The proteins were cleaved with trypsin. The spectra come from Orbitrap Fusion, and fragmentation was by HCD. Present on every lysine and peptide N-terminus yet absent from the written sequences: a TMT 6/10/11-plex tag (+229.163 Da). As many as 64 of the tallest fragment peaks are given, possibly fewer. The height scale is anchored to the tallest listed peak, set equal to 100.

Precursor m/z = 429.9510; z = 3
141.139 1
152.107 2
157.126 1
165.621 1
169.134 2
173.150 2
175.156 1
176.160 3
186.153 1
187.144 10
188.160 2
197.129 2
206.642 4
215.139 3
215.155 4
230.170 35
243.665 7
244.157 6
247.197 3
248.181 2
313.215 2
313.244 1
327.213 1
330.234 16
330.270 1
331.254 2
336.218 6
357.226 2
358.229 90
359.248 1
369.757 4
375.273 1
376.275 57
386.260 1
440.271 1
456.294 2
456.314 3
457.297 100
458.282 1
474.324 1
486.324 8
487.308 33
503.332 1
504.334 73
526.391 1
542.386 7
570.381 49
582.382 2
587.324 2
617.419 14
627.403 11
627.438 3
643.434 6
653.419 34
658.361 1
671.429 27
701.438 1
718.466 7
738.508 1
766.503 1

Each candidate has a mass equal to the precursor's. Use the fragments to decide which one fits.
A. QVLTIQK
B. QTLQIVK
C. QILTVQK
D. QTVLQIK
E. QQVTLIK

The peptide is QVLTIQK (A).

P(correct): 0.99
Peak assignments: LT-CO internal (187.14); LT-H2O internal (197.13); LT internal (215.14); cleaved tag (230.17); y2-NH3 2+ (244.16); a1 (330.23); b1 (358.23); y1-NH3 (359.25); y1 (376.28); b2-NH3 (440.27); b2 (457.30); y2-H2O (486.32); y2-NH3 (487.31); y2 (504.33); a3 (542.39); b3 (570.38); y3 (617.42); a4 (643.43); b4-H2O (653.42); b4 (671.43); y4-NH3 (701.44); y4 (718.47); b5-H2O (766.50)